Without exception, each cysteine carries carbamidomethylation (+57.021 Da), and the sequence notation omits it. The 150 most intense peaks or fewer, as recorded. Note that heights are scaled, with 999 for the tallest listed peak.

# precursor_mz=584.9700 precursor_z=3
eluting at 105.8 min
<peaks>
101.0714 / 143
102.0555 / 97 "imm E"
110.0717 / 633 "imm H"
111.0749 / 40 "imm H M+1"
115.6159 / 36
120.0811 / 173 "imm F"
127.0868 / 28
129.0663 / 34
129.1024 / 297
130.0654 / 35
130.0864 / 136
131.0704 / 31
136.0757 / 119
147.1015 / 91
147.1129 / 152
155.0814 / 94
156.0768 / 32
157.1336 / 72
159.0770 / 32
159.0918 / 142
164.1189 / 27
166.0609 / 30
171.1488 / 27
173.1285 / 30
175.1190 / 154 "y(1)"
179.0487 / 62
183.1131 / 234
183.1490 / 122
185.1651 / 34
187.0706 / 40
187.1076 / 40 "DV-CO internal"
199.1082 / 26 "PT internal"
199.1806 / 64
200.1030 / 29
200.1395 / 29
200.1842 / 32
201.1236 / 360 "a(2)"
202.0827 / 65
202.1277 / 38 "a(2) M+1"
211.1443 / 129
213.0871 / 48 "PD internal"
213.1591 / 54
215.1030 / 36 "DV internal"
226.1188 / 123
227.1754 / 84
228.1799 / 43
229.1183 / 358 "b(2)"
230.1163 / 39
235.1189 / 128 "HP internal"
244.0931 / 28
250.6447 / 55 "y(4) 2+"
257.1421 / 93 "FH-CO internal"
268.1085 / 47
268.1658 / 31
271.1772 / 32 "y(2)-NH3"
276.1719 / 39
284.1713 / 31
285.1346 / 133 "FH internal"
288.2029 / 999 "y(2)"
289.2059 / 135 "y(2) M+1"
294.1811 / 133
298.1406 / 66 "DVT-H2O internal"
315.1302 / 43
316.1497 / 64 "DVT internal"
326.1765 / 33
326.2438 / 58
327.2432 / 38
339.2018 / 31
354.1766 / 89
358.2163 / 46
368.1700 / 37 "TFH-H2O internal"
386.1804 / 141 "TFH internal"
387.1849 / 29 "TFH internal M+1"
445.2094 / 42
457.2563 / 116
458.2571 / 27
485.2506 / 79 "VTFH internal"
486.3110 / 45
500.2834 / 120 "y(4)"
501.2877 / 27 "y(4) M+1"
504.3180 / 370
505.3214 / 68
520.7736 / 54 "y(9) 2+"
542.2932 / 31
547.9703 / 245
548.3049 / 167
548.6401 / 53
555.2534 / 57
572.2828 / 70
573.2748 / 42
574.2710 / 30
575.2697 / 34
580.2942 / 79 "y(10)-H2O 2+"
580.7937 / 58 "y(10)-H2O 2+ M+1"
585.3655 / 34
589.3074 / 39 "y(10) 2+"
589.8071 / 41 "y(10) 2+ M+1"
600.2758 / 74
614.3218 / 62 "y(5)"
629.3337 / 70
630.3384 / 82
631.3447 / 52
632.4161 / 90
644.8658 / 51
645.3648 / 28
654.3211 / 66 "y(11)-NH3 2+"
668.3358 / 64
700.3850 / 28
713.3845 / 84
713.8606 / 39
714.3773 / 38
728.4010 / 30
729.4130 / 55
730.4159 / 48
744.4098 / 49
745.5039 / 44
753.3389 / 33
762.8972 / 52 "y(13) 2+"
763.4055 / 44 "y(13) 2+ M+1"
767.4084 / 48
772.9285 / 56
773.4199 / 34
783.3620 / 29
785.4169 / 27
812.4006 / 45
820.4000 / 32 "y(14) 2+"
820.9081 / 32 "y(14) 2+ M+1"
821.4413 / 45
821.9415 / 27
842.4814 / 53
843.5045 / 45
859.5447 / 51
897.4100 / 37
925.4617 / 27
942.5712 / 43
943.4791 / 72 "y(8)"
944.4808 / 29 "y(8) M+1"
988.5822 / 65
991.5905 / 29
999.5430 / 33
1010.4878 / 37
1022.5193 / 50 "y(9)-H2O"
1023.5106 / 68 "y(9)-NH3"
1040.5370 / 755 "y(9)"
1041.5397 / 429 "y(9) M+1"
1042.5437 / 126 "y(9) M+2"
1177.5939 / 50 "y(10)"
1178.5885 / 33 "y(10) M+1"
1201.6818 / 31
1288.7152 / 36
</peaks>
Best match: LDVTFHPTEVNPDIR
Confidence in the match: 99%
Next best: n/a
Bond coverage: 9 of 14; Precursor neutral mass: 1751.888 Da; Order not shown by the fragments: V3-F5, T8-V10, P12-D13
Probable co-eluting peptide: LPGAQSGGVENLKPLFK/3 at m/z 585.67, with y(1) 147.1129, b(2) 211.1443, b(3) 268.1658, y(2) 294.1811, b(4) 339.2018, y(4) 504.3180, y(5) 632.4161, b(8) 668.3358, b(9) 767.4084, y(7) 859.5447, y(8) 988.5822, b(11) 1010.4878

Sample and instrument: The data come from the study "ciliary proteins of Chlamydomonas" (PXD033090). The analysed material came from Chlamydomonas reinhardtii. The study asks how different transition zone proteins control the protein composition of cilia in Chlamydomonas reinhardtii. Cilia were isolated from wild type and three transition zone mutants (tctn1, cep290, nphp4) and profiled by label-free proteomics. Conditions of this sample: strain: 21gr (CC-1690, mt+); genotype: wild type; material: cilia. Digestion enzyme: trypsin. Setup: Q Exactive HF, HCD.